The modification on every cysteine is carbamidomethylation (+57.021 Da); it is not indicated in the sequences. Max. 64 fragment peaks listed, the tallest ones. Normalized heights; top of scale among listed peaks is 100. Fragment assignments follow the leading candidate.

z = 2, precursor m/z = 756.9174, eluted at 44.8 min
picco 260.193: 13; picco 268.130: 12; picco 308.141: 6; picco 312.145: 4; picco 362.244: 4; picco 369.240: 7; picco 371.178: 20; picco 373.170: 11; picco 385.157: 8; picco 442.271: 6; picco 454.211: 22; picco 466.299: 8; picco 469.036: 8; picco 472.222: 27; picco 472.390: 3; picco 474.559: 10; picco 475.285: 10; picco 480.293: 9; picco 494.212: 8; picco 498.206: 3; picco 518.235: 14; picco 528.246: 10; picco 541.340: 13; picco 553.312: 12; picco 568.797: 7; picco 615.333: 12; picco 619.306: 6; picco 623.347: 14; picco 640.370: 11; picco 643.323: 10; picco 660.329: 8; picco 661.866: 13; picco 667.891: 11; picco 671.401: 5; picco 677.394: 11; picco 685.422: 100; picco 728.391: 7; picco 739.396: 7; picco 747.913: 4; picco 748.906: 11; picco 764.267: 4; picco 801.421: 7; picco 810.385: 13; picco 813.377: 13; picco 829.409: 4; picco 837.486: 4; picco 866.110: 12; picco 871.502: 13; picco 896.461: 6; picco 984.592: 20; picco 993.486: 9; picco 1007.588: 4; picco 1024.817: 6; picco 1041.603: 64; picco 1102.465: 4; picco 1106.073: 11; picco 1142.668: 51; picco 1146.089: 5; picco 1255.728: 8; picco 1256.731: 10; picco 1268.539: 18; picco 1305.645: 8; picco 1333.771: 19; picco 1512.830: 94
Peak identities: 260.19: y2 +LK; 475.29: y4 +NT; 685.42: y6 +PI; 871.50: y7 +W; 984.59: y8 +L; 1041.60: y9 +G; 1142.67: y10 +T; 1255.73: y11 +L; 371.18: b3 +CPL; 472.22: b4 +T; 667.89: y12-H2O 2+; 454.21: b4-H2O; 810.39: b7-H2O; 747.91: prec-H2O 2+; 1512.83: prec; 1256.73: y11 isotope
Sequence: CPLTGLWPINTLK
Confidence: confident, 99%
Mods: only the fixed ones
Monoisotopic mass: 1511.8170 Da
Bond coverage: 8 of 12
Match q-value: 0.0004
Source protein: Beta-2-glycoprotein 1 (APOH, P02749)
Residues: 66-78
Protein's organism: Homo sapiens
Precursor neutral mass: 1511.820 Da
Peptide ends: one end was not made by the enzyme
Order not shown by the fragments: C1-P2, P8-I9, N10-T11, L12-K13

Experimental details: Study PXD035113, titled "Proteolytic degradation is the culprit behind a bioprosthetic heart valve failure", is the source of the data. The sample under study is from Homo sapiens. Digest: trypsin. Note that the instrument was maXis.